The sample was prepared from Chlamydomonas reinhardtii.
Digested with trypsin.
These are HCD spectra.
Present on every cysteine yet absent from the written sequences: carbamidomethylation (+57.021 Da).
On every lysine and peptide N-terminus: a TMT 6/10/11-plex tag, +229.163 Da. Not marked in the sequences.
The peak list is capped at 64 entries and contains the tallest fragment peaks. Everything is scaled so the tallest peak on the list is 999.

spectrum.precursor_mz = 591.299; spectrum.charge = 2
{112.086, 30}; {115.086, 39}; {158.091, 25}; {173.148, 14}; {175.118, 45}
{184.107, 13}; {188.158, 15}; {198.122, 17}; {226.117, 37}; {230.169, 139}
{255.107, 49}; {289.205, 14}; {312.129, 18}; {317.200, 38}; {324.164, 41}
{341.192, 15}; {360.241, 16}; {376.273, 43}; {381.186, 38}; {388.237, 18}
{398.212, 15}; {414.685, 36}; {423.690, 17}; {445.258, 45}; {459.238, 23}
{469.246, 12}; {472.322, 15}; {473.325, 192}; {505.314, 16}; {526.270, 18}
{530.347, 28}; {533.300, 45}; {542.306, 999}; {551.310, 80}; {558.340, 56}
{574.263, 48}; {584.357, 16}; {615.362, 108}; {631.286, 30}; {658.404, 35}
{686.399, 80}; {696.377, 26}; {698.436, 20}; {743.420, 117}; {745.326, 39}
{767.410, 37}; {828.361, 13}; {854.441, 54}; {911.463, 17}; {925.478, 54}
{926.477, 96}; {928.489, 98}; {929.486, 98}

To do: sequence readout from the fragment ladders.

Converting the precursor at m/z 591.299 (2+) to neutral mass gives 1180.583 Da.

b ladder from the N-terminus, baseline proton = 1.007:
b1 317.200: +316.193 = S with the terminal +229.16
b2 388.237: +71.037 = A
b3 445.258: +57.021 = G
b4 558.340: +113.082 = L/I
b5 615.362: +57.022 = G
b6 686.399: +71.037 = A
b7 743.420: +57.021 = G
What remains between the final b ion and the whole peptide (MH+, less water)? 420.16 = a gap, not read here

Reading, N- to C-terminus: SAGLGAG[420.16 Da] (unresolved stretches are given as masses). Each L may be isoleucine.

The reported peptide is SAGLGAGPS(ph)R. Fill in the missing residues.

The gap of 420.16 is PS(ph)R, calculated 420.152.
Calculated mass 1180.580 Da; observed 1180.583 Da.

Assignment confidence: 99%
Fragment ions: 542.306 = prec-H3PO4++, 230.169 = intact tag, 743.420 = b7, 615.362 = b5, 686.399 = b6, 558.340 = b4, 445.258 = b3, 175.118 = y1, 317.200 = b1, 767.410 = y9-H3PO4, 226.117 = int. AGP, 658.404 = a6, 112.086 = Imm-R-NH3, 530.347 = a4, 696.377 = y8-H3PO4, 158.091 = y1-NH3, 526.270 = y6-H3PO4, 388.237 = b2, 360.241 = a2, 341.192 = y3-H3PO4, 398.212 = y4-H3PO4, 289.205 = a1, 469.246 = y5-H3PO4
Further peaks fit a co-eluting peptide: DGGDGNTASAPQPK, charge 3, m/z 591.64; its peaks: 376.273 = y1, 459.238 = b3, 473.325 = y2, 574.263 = b4, 631.286 = b5, 698.436 = y4, 745.326 = b6